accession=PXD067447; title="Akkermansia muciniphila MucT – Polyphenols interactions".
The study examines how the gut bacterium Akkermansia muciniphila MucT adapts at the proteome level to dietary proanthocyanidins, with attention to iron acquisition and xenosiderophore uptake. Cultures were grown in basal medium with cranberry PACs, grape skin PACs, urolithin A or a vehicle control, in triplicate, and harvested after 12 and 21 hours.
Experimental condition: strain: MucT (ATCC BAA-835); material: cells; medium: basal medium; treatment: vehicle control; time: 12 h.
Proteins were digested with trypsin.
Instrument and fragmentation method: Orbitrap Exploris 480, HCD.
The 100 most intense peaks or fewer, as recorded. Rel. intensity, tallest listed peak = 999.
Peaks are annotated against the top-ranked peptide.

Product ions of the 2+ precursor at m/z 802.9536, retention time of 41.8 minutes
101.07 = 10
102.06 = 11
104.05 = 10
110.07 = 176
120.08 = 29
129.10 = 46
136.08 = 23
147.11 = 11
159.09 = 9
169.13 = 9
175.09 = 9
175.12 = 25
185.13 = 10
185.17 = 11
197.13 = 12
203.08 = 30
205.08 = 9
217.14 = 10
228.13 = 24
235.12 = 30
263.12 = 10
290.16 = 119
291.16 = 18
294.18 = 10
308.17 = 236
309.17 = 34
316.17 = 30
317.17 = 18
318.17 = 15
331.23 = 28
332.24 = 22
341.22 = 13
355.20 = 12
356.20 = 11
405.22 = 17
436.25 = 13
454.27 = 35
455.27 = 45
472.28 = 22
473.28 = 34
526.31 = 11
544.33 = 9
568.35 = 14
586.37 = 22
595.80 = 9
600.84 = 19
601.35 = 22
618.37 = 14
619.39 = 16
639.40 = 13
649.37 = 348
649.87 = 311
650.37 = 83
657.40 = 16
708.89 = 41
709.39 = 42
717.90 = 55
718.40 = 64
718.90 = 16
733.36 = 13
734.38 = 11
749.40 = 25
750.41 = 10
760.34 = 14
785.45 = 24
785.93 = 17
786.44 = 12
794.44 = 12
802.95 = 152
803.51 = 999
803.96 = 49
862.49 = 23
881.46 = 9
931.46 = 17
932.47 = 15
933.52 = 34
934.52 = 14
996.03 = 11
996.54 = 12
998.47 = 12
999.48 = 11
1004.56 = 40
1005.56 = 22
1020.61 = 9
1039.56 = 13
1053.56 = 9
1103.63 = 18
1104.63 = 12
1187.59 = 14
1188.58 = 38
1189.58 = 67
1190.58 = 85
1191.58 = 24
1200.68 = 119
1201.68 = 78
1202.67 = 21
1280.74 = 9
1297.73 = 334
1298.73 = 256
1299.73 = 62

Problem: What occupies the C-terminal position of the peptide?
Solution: Arginine [R].

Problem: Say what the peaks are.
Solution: 104.05 -> imm M, 110.07 -> imm H, 169.13 -> int(PV-CO), 175.12 -> y1, 185.13 -> int(AL), 197.13 -> int(PV), 235.12 -> int(HP), 290.16 -> b3-H2O, 291.16 -> b3-H2O 13C, 308.17 -> b3, 309.17 -> b3 13C, 405.22 -> b4, 436.25 -> int(PPVAA), 600.84 -> y12 2+, 601.35 -> b6, 649.37 -> y13 2+, 649.87 -> y13 2+ 13C, 650.37 -> y13 2+ 13C2, 708.89 -> y14-H2O 2+, 709.39 -> y14-NH3 2+, 717.90 -> y14 2+, 718.40 -> y14 2+ 13C, 718.90 -> y14 2+ 13C2, 749.40 -> y7, 750.41 -> y7 13C, 794.44 -> precursor-NH3 2+, 802.95 -> precursor 2+, 862.49 -> y8, 933.52 -> y9, 934.52 -> y9 13C, 1004.56 -> y10, 1005.56 -> y10 13C, 1103.63 -> y11, 1104.63 -> y11 13C, 1200.68 -> y12, 1201.68 -> y12 13C, 1202.67 -> y12 13C2, 1297.73 -> y13, 1298.73 -> y13 13C, 1299.73 -> y13 13C2

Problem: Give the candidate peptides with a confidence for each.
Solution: GIHPPVAALVSSIMGR (99%)

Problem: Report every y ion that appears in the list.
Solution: y1, y7, y8, y9, y10, y11, y12, y13 and y14.

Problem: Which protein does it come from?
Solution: 6-phosphogluconate dehydrogenase NAD-binding (Amuc_1944, B2UNP1), residues 254 to 269.

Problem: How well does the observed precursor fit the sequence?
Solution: Compared with the calculated m/z (802.9507), the error amounts to +3.6 ppm.